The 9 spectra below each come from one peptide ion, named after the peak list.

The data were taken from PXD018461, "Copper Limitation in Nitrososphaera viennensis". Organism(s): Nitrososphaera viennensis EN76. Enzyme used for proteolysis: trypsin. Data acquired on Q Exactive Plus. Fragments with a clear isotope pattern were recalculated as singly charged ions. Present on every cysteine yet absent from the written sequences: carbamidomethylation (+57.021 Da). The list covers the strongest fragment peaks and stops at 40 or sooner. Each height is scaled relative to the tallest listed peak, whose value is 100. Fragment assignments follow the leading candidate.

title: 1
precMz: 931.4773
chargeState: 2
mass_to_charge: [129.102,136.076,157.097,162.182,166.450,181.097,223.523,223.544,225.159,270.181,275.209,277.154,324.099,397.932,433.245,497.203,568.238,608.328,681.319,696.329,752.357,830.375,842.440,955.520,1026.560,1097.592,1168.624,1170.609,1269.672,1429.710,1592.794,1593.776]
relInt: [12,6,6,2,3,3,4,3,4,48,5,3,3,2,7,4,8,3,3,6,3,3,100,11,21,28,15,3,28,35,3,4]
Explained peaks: y2 = 275.21, y5 = 608.33, y7 = 842.44, y8 = 955.52, y9 = 1026.56, y10 = 1097.59, y11 = 1168.62, y12 = 1269.67, y13 = 1429.71, y14 = 1592.79, b2 = 157.10, b3 = 270.18, b4 = 433.25, a2 = 129.10, int IY = 277.15, int YC = 324.10, int PHMM = 497.20, int PHMMA = 568.24, int PHMMAK = 696.33, imm Y = 136.08
Peptide: GVIYCTAAAIPHMMAKK
Confidence: almost certain, 99%
Precursor mass error: -0.6 ppm
Matched intensity: 90%
Precursor neutral mass: 1860.940 Da

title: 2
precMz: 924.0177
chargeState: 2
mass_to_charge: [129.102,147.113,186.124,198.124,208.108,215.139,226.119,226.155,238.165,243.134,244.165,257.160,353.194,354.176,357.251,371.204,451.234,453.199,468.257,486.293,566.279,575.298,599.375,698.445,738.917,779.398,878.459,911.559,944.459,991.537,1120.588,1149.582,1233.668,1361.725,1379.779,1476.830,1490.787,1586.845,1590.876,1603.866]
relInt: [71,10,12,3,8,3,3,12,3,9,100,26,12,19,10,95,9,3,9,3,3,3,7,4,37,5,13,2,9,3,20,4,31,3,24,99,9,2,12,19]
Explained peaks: y1 = 147.11, y2 = 244.17, y3 = 357.25, y4 = 486.29, y5 = 599.38, y6 = 698.45, y8 = 911.56, y12 = 1379.78, y13 = 1476.83, y13²⁺ = 738.92, y14 = 1590.88, b3 = 257.16, b4 = 371.20, b5 = 468.26, b11 = 1149.58, b11²⁺ = 575.30, b14 = 1490.79, b15 = 1603.87, y1-H2O = 129.10, y2-H2O = 226.16, b4-H2O = 353.19, b4-NH3 = 354.18, b5-NH3 = 451.23, b15-NH3 = 1586.85, int GK = 186.12, int EL-CO = 215.14, int EL = 243.13, int PPEE = 453.20, int PPEEL = 566.28
Peptide: AGKNPPEELNVVIEIPK
Confidence: almost certain, 99%
Precursor mass error: +0.5 ppm
Matched intensity: 86%
Precursor neutral mass: 1846.021 Da

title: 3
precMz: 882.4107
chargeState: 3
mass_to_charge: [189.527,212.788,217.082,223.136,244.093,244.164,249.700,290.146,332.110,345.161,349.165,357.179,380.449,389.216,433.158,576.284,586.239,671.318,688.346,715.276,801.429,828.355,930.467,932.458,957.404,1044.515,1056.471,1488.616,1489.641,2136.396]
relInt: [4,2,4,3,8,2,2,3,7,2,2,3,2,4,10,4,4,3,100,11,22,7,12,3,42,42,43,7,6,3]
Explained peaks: y2 = 290.15, y3 = 389.22, y6 = 688.35, y7 = 801.43, y8 = 930.47, y9 = 1044.52, b5 = 586.24, b6 = 715.28, b7 = 828.36, b8 = 957.40, b9 = 1056.47, b13 = 1488.62, y6-NH3 = 671.32, int TD = 217.08, int NE = 244.09, int TDD = 332.11, int INE = 357.18, int TTDD = 433.16
Peptide: HGNNYELEVTTDDINELPAMVDR
Confidence: almost certain, 99%
Precursor mass error: +1.0 ppm
Matched intensity: 90%
Precursor neutral mass: 2644.210 Da

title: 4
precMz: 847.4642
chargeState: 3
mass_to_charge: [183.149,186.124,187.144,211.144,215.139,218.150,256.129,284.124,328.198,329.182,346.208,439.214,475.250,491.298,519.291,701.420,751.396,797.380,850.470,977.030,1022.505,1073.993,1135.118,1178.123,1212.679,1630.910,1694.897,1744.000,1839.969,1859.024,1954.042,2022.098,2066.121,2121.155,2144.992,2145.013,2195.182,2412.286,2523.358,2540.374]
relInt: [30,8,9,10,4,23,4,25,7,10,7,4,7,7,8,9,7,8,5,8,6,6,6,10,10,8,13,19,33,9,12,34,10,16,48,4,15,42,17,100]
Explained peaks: y2 = 218.15, y3 = 346.21, y4 = 475.25, y6 = 701.42, y11 = 1212.68, y14 = 1630.91, y15 = 1744.00, y16 = 1859.02, y17 = 2022.10, y18 = 2121.16, y20²⁺ = 1178.12, y21 = 2412.29, b2 = 186.12, b5 = 519.29, b7 = 797.38, b16 = 1839.97, b17²⁺ = 977.03, b18 = 2066.12, b19 = 2195.18, y3-H2O = 328.20, y3-NH3 = 329.18, b3-NH3 = 256.13, a5 = 491.30, parent = 2540.37
Peptide: KGSFVYDIVYRPVVTDLLEQAK
Confidence: almost certain, 99%
Precursor mass error: +0.8 ppm
Matched intensity: 66%
Precursor neutral mass: 2539.371 Da

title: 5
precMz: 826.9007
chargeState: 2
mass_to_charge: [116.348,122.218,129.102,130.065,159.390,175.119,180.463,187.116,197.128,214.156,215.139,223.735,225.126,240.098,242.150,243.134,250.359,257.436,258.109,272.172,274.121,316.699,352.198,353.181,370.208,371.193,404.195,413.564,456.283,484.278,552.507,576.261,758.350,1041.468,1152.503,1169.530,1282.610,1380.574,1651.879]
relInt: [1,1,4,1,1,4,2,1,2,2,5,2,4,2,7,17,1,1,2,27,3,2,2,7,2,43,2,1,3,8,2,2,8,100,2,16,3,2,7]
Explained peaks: y1 = 175.12, y6 = 758.35, y9 = 1041.47, y10 = 1169.53, y11 = 1282.61, b2 = 243.13, b3 = 371.19, b4 = 484.28, y10-NH3 = 1152.50, y10-H2O²⁺ = 576.26, b2-H2O = 225.13, b3-H2O = 353.18, a2 = 215.14, a4 = 456.28, int QI-CO = 214.16, int EQ-H2O = 240.10, int QI = 242.15, int EQ = 258.11, int QIQ = 370.21
Peptide: LEQIQPGETMYSTR
Confidence: highly likely, 90%
Precursor mass error: -0.4 ppm
Matched intensity: 78%
Precursor neutral mass: 1651.787 Da

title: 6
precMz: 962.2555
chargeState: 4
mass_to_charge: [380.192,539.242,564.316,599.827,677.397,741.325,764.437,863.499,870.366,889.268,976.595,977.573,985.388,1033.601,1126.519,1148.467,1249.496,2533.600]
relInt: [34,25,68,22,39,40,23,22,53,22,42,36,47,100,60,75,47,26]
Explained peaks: y4 = 539.24, y6 = 741.33, y7 = 870.37, y8 = 985.39, y9 = 1148.47, y10 = 1249.50, b3 = 380.19, b5 = 564.32, b6 = 677.40, b7 = 764.44, b8 = 863.50, b9 = 976.60, b10 = 1033.60
Peptide: EHLLALSVLGIQQLVLVQNKADLTTYDEAMDNYK
Confidence: highly likely, 90%
Precursor mass error: +0.2 ppm
Matched intensity: 79%
Precursor neutral mass: 3844.993 Da

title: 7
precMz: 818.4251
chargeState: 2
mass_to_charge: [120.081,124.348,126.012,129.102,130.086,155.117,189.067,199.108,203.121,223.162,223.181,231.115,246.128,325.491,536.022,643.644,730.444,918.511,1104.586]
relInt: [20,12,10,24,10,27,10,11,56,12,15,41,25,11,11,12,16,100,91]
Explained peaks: y7 = 730.44, y9 = 918.51, y10 = 1104.59, b2 = 231.12, y1-H2O = 129.10, y1-NH3 = 130.09, a2 = 203.12, int MG = 189.07
Peptide: VMMGLWGMGQLALTK
Confidence: highly likely, 90%
Precursor mass error: +0.6 ppm
Matched intensity: 68%
Precursor neutral mass: 1634.836 Da

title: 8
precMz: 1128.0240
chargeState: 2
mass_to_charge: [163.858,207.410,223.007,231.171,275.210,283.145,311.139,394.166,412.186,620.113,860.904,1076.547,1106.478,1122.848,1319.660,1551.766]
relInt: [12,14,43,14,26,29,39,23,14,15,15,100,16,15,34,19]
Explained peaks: y2 = 275.21, y9 = 1076.55, y11 = 1319.66, y13 = 1551.77, b2 = 311.14, b3 = 412.19, a2 = 283.15
Peptide: YFTEYTMDKPELMEAMKK
Confidence: highly likely, 90%
Precursor mass error: -1.1 ppm
Matched intensity: 61%
Precursor neutral mass: 2254.033 Da

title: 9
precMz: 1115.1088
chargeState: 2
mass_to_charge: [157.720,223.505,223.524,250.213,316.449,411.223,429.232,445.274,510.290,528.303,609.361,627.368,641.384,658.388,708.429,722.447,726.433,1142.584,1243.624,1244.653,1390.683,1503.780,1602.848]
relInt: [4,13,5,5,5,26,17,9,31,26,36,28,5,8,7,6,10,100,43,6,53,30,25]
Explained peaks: y4 = 445.27, y6 = 658.39, y11 = 1142.58, y12 = 1243.62, y13 = 1390.68, y14 = 1503.78, y15 = 1602.85, b5 = 528.30, b6 = 627.37, b7 = 726.43, b5-H2O = 510.29, b6-H2O = 609.36, b7-H2O = 708.43, int VDLT = 429.23
Peptide: VVDLTVVLFTPNTGDNVQAVK
Confidence: highly likely, 90%
Precursor mass error: -1.0 ppm
Matched intensity: 85%
Precursor neutral mass: 2228.203 Da